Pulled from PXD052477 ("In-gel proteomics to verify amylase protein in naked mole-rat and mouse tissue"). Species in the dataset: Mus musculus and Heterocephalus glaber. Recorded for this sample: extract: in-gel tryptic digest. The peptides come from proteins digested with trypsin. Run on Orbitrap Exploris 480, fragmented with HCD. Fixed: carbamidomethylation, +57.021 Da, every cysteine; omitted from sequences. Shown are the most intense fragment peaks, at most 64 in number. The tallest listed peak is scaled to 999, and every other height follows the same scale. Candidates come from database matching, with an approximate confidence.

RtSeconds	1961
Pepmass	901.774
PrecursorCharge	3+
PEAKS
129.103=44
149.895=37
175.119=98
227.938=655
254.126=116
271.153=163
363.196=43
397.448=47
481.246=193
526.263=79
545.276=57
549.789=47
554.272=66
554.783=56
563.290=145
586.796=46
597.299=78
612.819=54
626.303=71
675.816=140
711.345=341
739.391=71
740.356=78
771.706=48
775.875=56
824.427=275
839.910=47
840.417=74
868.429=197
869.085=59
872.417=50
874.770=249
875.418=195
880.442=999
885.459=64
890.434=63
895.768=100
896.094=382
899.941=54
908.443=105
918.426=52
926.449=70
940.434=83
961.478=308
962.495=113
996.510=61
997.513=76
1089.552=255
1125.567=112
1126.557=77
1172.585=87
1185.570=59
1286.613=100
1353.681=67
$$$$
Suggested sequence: NRPGNSLEKEVENM[Oxidation]GAHLNAYSTR
Certainty: 0.99
Calculated mass: 2702.2831 Da
Matched intensity: 68%
Protein's organism: Heterocephalus glaber
Measured neutral mass: 2702.300 Da
Order not shown by the fragments: N1-R2, P3-S6, N13-M14, G15-A16, S22-T23
Identified fragments:
- prec-CH4SO 3+, 880.442
- prec-NH3 3+, 896.094
- y6, 711.345
- y8, 961.478
- y7, 824.427
- y10, 1089.552
- b8, 868.429
- y8 2+, 481.246
- b2, 271.153
- b10 2+, 563.290
- y12 2+, 675.816
- b2-NH3, 254.126
- b10, 1125.567
- y23-NH3 2+, 1286.613
- prec-H2O 3+, 895.768
- y1, 175.119
- y11-CH4SO, 1172.585
- b17 2+, 940.434
- y4, 526.263
- y5, 597.299
- b9 M+1, 997.513
- b6, 626.303
- b7, 739.391
- b12, 1353.681
- b10-H2O 2+, 554.272
- b9, 996.510
- y10 2+, 545.276
- b10-NH3 2+, 554.783
- b11 2+, 612.819
- y16 2+, 918.426
- y3, 363.196